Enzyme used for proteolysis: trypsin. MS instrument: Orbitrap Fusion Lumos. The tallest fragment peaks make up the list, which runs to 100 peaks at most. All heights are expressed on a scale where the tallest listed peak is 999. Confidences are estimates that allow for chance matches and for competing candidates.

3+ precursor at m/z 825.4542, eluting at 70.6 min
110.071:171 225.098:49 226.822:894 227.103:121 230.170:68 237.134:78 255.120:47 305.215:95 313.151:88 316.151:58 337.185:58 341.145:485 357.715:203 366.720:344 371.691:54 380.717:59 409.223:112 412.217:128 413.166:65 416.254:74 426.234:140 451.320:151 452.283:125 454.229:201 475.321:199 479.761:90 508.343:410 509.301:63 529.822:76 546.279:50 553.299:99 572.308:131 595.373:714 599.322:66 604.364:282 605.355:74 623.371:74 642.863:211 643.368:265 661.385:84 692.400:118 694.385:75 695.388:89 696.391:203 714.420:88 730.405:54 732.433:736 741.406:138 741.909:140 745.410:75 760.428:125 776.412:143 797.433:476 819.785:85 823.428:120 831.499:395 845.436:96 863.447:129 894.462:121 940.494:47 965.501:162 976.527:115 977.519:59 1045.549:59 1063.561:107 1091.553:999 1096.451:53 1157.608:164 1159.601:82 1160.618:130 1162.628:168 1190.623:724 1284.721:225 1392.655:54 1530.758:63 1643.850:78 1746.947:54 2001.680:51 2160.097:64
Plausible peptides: {"(tmtpro)-GIEGS(fo)SLDVPENIVHSGK(tmtpro)": "65%", "(tmtpro)-GIEGSS(fo)LDVPENIVHSGK(tmtpro)": "25%"}
Labelled peaks, taking the likeliest candidate: 110.071 is imm(H), 225.098 is internal-HS, 227.103 is internal-PE, 237.134 is internal-VH, 305.215 is whole tag, 316.151 is internal-S(fo)SL, 341.145 is internal-PEN, 357.715 is y4-H2O++, 366.720 is y4++, 416.254 is y5++, 451.320 is y1, 454.229 is internal-PENI, 475.321 is b2, 508.343 is y2, 529.822 is y7++, 553.299 is internal-PENIV, 595.373 is y3, 604.364 is b3, 642.863 is y9++, 643.368 is b4-H2O, 661.385 is b4, 692.400 is y10++, 714.420 is y4-H2O, 732.433 is y4, 741.406 is y11-NH3++, 741.909 is y11-NH3++ M+1, 776.412 is b5, 831.499 is y5, 845.436 is b6-H2O, 863.447 is b6, 940.494 is b15++, 976.527 is b7, 1063.561 is a8, 1091.553 is b8, 1162.628 is a9, 1190.623 is b9, 1284.721 is y9, 1530.758 is b12, 1643.850 is b13